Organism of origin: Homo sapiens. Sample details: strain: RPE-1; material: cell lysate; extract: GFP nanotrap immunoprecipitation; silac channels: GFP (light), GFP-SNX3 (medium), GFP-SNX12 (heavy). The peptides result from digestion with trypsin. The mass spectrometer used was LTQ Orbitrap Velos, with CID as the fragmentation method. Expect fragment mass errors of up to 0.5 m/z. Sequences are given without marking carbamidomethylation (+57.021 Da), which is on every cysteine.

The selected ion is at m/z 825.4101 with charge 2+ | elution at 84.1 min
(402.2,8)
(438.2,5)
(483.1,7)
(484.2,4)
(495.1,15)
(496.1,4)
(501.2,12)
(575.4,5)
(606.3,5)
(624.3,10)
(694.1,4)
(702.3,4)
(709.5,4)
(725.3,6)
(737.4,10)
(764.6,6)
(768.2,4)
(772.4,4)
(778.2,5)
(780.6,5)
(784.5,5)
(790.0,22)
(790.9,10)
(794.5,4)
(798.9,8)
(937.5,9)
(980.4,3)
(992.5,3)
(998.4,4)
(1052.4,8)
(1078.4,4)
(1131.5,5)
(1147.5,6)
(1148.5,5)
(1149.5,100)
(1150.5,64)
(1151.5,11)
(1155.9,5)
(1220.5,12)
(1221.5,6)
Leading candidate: VDTNAPDLSLEGPEGK[Label:13C(6)15N(2)]
Certainty: near certain, 99%
Mass error: +1.3 ppm; Share of listed intensity explained: 67%; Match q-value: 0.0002; Organism: Homo sapiens; Residues whose order the peaks leave open: V1-N4, L8-S9, P13-K16
Annotated peaks: 402.2 [a4]; 438.2 [y4]; 483.1 [b5-H2O]; 495.1 [y5]; 496.1 [y5 isotope]; 501.2 [b5]; 575.4 [y11(2+)]; 606.3 [y6-H2O]; 624.3 [y6]; 737.4 [y7]; 937.5 [y9]; 1052.4 [y10]; 1131.5 [y11-H2O]; 1149.5 [y11]; 1150.5 [y11 isotope]; 1220.5 [y12]; 1221.5 [y12 isotope]